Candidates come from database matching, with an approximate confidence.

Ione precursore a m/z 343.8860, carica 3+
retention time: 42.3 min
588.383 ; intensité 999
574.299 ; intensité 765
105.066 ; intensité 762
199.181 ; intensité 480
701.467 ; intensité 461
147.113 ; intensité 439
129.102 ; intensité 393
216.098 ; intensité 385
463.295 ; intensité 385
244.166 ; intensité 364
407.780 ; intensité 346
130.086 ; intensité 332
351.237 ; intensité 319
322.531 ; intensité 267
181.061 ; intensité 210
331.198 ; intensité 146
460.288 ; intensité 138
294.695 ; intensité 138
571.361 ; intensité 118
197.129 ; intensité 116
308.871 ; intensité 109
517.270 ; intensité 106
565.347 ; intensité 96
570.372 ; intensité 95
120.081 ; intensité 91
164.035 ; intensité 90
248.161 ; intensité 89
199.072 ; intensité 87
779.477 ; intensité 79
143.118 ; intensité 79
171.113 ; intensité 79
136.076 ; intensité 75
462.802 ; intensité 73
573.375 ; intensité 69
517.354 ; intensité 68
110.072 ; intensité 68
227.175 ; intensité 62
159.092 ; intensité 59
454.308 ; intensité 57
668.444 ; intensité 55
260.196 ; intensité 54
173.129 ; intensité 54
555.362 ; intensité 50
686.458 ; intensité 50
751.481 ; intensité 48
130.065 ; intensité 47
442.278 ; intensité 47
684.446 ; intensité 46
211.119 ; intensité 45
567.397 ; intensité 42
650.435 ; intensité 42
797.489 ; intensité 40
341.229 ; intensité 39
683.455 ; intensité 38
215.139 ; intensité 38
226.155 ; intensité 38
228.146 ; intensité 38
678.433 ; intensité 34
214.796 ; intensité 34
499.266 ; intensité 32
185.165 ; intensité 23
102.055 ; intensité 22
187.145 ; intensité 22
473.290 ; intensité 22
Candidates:
* SQLIARLTK, probability 0.99
Modified residues: none
Molecular formula: C45H84N14O13
Monoisotopic mass: 1028.6342 Da
Mass error: +1.9 ppm
Intensity explained: 55%
Bond coverage: 5 of 8
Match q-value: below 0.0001
Protein match: Cell division cycle and apoptosis regulator protein 1 (Ccar1, Q8CH18)
Taxon: Mus musculus
Annotated peaks:
588.383 ; intensité 999 <y5>
574.299 ; intensité 765 <unassigned>
105.066 ; intensité 762 <unassigned>
199.181 ; intensité 480 <int. LI-CO>
701.467 ; intensité 461 <y6>
147.113 ; intensité 439 <y1>
129.102 ; intensité 393 <y1-H2O>
216.098 ; intensité 385 <b2>
463.295 ; intensité 385 <y8-NH3^2>
244.166 ; intensité 364 <unassigned>
407.780 ; intensité 346 <y7^2>
130.086 ; intensité 332 <y1-NH3>
351.237 ; intensité 319 <y6^2>
322.531 ; intensité 267 <unassigned>
181.061 ; intensité 210 <unassigned>
331.198 ; intensité 146 <unassigned>
460.288 ; intensité 138 <unassigned>
294.695 ; intensité 138 <y5^2>
571.361 ; intensité 118 <y5-NH3>
197.129 ; intensité 116 <int. LT-H2O>
308.871 ; intensité 109 <unassigned>
517.270 ; intensité 106 <unassigned>
565.347 ; intensité 96 <unassigned>
570.372 ; intensité 95 <y5-H2O>
120.081 ; intensité 91 <unassigned>
164.035 ; intensité 90 <unassigned>
248.161 ; intensité 89 <y2>
199.072 ; intensité 87 <b2-NH3>
779.477 ; intensité 79 <unassigned>
143.118 ; intensité 79 <unassigned>
171.113 ; intensité 79 <unassigned>
136.076 ; intensité 75 <unassigned>
462.802 ; intensité 73 <y8-H2O^2>
573.375 ; intensité 69 <unassigned>
517.354 ; intensité 68 <unassigned>
110.072 ; intensité 68 <unassigned>
227.175 ; intensité 62 <int. LI>
159.092 ; intensité 59 <unassigned>
454.308 ; intensité 57 <unassigned>
668.444 ; intensité 55 <unassigned>
260.196 ; intensité 54 <unassigned>
173.129 ; intensité 54 <unassigned>
555.362 ; intensité 50 <unassigned>
686.458 ; intensité 50 <unassigned>
751.481 ; intensité 48 <unassigned>
130.065 ; intensité 47 <unassigned>
442.278 ; intensité 47 <int. ARLT>
684.446 ; intensité 46 <y6-NH3>
211.119 ; intensité 45 <unassigned>
567.397 ; intensité 42 <unassigned>
650.435 ; intensité 42 <unassigned>
797.489 ; intensité 40 <unassigned>
341.229 ; intensité 39 <int. IAR>
683.455 ; intensité 38 <y6-H2O>
215.139 ; intensité 38 <int. LT>
226.155 ; intensité 38 <unassigned>
228.146 ; intensité 38 <int. AR>
678.433 ; intensité 34 <unassigned>
214.796 ; intensité 34 <unassigned>
499.266 ; intensité 32 <unassigned>
185.165 ; intensité 23 <unassigned>
102.055 ; intensité 22 <unassigned>
187.145 ; intensité 22 <int. LT-CO>
473.290 ; intensité 22 <unassigned>

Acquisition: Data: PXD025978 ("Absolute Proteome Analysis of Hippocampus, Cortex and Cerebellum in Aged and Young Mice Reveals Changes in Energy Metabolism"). In terms of species, the sample is from Mus musculus. Sample conditions: strain: C57BL/10J; extract: SDS lysate, MED FASP LysC and trypsin digest. The protein sample was treated with trypsin for digestion. Instrument: Q Exactive HF (fragmentation by HCD).